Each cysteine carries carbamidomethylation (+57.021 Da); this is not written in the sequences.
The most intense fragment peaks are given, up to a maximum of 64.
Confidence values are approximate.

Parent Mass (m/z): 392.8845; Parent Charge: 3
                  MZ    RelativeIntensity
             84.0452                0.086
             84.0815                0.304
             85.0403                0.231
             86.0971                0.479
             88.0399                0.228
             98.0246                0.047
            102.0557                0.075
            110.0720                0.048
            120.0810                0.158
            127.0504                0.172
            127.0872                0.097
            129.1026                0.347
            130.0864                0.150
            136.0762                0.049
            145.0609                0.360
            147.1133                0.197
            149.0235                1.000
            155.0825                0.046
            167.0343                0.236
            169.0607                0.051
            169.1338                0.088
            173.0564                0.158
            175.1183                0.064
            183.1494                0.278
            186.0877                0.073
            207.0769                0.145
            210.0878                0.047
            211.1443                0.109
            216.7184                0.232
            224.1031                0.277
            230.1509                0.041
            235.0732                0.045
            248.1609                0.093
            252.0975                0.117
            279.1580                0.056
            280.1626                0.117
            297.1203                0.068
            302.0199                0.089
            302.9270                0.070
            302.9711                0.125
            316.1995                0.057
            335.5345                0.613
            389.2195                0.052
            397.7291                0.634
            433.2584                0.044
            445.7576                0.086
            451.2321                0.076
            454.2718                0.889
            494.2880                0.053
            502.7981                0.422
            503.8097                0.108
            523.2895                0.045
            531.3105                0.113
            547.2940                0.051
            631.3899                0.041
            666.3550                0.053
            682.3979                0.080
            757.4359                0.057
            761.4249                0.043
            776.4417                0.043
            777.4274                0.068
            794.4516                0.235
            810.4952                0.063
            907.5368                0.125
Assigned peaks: [(147.1133, "y1"), (248.1609, "y2"), (631.3899, "y5"), (316.1995, "y5++"), (794.4516, "y6"), (397.7291, "y6++"), (907.5368, "y7"), (454.2718, "y7++"), (502.7981, "y8++"), (335.5345, "y8+++"), (531.3105, "y9++"), (173.0564, "b2"), (129.1026, "y1-H2O"), (130.0864, "y1-NH3"), (230.1509, "y2-H2O"), (776.4417, "y6-H2O"), (777.4274, "y6-NH3"), (389.2195, "y6-NH3++"), (445.7576, "y7-NH3++"), (494.2880, "y8-NH3++"), (252.0975, "b3-H2O"), (88.0399, "a1"), (145.0609, "a2"), (127.0872, "int GP-CO"), (155.0825, "int GP"), (183.1494, "int PL-CO"), (211.1443, "int PL"), (433.2584, "int LYR"), (757.4359, "int PLYRLN"), (84.0815, "immonium K-NH3"), (86.0971, "immonium L/I"), (136.0762, "immonium Y")]
What it could be:
  DGPLYRLNTK (99%)
PTMs: none; Precursor error: +1.5 ppm; Intensity explained: 62%; Cleavages seen: 7 of 9; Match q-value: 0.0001; Source protein: Histone acetyltransferase KAT6A (KAT6A, Q92794); Taxon: Homo sapiens; Observed mass: 1175.632 Da; Order taken from the database: R6-N8

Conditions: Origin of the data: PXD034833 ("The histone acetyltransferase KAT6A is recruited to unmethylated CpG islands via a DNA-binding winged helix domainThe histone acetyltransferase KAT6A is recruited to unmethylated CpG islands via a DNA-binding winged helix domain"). Species of origin: Homo sapiens. Sample details: strain: HEK293; material: cells; extract: FLAG immunoprecipitation. Proteins were digested with trypsin. Run on Q Exactive HF, fragmented with HCD.